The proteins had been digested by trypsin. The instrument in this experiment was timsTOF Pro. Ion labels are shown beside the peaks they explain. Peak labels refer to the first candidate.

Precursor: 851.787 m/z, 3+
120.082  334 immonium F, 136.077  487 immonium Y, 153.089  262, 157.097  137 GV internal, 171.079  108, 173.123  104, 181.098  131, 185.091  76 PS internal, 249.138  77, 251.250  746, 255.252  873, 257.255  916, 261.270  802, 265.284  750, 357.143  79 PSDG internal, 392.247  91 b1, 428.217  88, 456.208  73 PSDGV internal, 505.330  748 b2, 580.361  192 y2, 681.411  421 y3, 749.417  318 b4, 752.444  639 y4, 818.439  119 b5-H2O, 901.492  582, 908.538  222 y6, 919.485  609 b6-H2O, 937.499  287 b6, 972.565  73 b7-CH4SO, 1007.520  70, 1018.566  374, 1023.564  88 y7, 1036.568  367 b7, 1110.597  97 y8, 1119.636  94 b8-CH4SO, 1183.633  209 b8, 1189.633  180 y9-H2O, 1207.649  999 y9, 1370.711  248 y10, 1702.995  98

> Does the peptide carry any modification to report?
Yep: a TMTpro tag on the N-terminus, oxidation on M4 and a TMTpro tag on K18.

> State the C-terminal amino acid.
K = lysine.

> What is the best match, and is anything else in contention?
(tmtpro)-SIPM(ox)STVFYPSDGVATEK(tmtpro), probability 99%